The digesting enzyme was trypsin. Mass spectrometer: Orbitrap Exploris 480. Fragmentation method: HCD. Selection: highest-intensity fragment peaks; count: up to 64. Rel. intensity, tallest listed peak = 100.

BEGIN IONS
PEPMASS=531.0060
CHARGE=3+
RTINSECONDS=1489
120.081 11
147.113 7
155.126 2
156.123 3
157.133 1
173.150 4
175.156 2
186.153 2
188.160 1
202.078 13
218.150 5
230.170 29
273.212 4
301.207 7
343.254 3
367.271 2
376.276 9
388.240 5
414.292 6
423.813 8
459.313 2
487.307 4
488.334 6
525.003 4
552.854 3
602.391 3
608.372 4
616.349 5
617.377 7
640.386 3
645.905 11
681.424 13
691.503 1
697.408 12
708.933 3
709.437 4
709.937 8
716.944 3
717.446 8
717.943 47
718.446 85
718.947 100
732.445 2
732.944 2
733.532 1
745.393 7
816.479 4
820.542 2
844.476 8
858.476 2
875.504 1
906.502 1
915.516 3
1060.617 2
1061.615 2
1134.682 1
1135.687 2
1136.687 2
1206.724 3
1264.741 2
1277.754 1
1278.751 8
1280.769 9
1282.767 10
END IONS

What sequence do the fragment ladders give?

Precursor at m/z 531.0060 and 3+, hence neutral mass 1589.996 Da.

b series, N-terminal end first, starting from the mass of a proton (1.007):
b1 301.207: +300.200 = A with the terminal +229.16
b2 388.240: +87.033 = S
b3 487.307: +99.067 = V
b4 616.349: +129.042 = E
b5 745.393: +129.044 = E
b6 858.476: +113.083 = L/I
Last b ion to MH+ minus water: 714.52 = a gap consistent with K(+229.16) + K(+229.16)

The steps fix [TMT6plex]-ASVEEL(714.52 Da), where a mass stands for residues that they leave open. L is written for L/I.

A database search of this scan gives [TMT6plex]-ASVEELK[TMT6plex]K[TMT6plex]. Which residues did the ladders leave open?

714.52 Da is K[TMT6plex]K[TMT6plex], whose residues add up to 714.516.
Calculated mass 1589.996 Da; observed 1589.996 Da.

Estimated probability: 99%
Ions assigned:
m/z 376.28: y1+
m/z 733.53: y2+
m/z 367.27: y2++
m/z 423.81: y3++
m/z 488.33: y4++
m/z 552.85: y5++
m/z 602.39: y6++
m/z 645.91: y7++
m/z 301.21: b1+
m/z 388.24: b2+
m/z 487.31: b3+
m/z 616.35: b4+
m/z 745.39: b5+
m/z 858.48: b6+
m/z 608.37: b7++
m/z 273.21: a1+
m/z 459.31: a3+
m/z 525.00: precursor-H2O+++
m/z 230.17: whole tag